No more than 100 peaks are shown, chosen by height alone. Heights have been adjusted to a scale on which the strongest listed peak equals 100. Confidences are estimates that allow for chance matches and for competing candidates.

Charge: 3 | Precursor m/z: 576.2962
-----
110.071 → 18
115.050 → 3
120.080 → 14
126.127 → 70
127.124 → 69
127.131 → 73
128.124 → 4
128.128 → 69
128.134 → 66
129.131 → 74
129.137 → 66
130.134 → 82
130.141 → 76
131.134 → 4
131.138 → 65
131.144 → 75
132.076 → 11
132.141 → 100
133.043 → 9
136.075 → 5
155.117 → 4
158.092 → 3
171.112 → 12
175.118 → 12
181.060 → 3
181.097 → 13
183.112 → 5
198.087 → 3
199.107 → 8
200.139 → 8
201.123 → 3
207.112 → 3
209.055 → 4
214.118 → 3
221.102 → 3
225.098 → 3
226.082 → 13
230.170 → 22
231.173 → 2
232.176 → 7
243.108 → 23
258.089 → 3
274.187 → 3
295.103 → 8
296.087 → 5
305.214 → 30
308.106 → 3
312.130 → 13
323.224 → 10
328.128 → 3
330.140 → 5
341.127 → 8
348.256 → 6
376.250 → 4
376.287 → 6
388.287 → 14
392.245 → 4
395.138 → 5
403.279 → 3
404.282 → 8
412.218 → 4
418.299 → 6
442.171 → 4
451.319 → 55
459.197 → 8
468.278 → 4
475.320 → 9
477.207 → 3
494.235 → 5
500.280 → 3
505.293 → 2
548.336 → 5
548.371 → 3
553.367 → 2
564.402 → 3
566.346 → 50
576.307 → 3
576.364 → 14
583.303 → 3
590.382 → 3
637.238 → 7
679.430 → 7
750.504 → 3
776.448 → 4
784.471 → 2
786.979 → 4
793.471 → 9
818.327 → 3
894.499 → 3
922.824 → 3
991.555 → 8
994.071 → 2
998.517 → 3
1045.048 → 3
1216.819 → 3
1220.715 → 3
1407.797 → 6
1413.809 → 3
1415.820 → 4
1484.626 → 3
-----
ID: NQSFC[Carbamidomethyl]PTVNLDK[TMTpro]
Conf.: almost certain
Mods: carbamidomethylation on C5 and a TMTpro tag on K12 | Monoisotopic mass: 1725.8681 Da | Matched intensity: 76% | Bond coverage: 8 of 11 | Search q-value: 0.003 | Protein's organism: Mus musculus
Assigned peaks: y1 at 451.319; y2 at 566.346; y3 at 679.430; y4 at 793.471; b2 at 243.108; b3 at 330.140; b4 at 477.207; b5 at 637.238; y2-H2O at 548.336; y4-NH3 at 776.448; b2-H2O at 225.098; b2-NH3 at 226.082; b3-H2O at 312.130; b4-H2O at 459.197; internal SFC[Carbamidomethyl] at 395.138; internal PTVN at 412.218; immonium F at 120.080; immonium C(cam) at 133.043; cleaved tag at 305.214; tag reporter at 126.127; tag reporter at 127.124; tag reporter at 127.131; tag reporter at 128.124; tag reporter at 128.128; tag reporter at 128.134; tag reporter at 129.131; tag reporter at 129.137; tag reporter at 130.134; tag reporter at 130.141; tag reporter at 131.134; tag reporter at 131.138; tag reporter at 131.144; tag reporter at 132.141

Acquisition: Species: Mus musculus. Conditions of this sample: material: chondrocytes; extract: total protein (unenriched); fraction: 09. Peptides were generated by digestion with trypsin. Measured on Orbitrap Fusion Lumos.